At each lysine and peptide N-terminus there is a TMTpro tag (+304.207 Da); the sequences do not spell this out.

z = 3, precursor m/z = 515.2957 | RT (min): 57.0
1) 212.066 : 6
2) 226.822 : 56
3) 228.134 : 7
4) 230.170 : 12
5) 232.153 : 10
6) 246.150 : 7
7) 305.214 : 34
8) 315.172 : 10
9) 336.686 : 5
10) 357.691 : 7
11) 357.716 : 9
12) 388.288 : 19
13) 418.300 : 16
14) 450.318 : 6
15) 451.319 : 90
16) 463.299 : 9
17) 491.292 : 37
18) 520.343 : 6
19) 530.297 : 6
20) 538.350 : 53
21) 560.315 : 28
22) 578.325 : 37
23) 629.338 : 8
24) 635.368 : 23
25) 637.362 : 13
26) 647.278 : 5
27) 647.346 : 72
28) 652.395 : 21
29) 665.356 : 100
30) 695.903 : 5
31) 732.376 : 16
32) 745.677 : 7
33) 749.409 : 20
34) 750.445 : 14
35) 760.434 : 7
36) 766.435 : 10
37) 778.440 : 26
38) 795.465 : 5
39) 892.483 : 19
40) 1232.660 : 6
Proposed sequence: WSSLNNSK (prob. 99%)
PTMs: only the fixed ones; Molecular formula: C56[13C]14H112N14[15N]4O20; Calculated mass: 1542.8651 Da; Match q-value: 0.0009; Protein: Putative lipoprotein (Bd2031, Q6MLH9); Location: 26-33; Observed mass: 1542.865 Da; Order not fixed by the main ion series: none
Assigned peaks:
| m/z | ion |
|---|---|
| 228.13 | internal LN |
| 305.21 | cleaved tag |
| 451.32 | y(1) |
| 463.30 | a(1) |
| 491.29 | b(1) |
| 520.34 | y(2)-H2O |
| 538.35 | y(2) |
| 560.32 | b(2)-H2O |
| 578.33 | b(2) |
| 635.37 | y(3)-NH3 |
| 637.36 | a(3) |
| 647.35 | b(3)-H2O |
| 652.40 | y(3) |
| 665.36 | b(3) |
| 749.41 | y(4)-NH3 |
| 750.45 | a(4) |
| 760.43 | b(4)-H2O |
| 766.44 | y(4) |
| 778.44 | b(4) |
| 892.48 | b(5) |

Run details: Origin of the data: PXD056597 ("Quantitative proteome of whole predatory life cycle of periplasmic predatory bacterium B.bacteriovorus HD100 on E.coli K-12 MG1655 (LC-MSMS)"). Sample source (organism): Bdellovibrio bacteriovorus HD100. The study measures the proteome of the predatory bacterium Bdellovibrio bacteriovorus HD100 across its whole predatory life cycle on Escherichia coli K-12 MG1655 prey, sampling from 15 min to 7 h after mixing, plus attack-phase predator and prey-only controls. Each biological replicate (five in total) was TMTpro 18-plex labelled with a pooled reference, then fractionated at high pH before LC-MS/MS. Proteolytic enzyme: trypsin. For these measurements the instrument was Orbitrap Fusion Lumos.